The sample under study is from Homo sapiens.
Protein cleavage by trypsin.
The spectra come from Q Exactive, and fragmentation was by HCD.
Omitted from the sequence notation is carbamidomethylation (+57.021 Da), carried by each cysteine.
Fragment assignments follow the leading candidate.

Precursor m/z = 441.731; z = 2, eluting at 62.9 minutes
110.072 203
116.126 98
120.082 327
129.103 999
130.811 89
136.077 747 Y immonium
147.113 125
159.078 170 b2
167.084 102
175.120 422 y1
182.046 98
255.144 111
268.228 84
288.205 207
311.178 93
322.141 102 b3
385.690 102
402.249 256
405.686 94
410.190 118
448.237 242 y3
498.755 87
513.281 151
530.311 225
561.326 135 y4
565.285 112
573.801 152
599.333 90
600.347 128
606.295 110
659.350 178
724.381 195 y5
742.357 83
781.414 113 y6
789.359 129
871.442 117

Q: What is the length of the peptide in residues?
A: It has 7 residues.

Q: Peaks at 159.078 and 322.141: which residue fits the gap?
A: The distance between the peaks is 163.063, which fits the residue mass of tyrosine (Y), 163.063.

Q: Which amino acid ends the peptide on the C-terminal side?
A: Arginine, symbol R.

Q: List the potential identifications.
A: TGYLICR
P(correct): 98%
Runners-up: none found

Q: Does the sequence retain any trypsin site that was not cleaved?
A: No missed sites.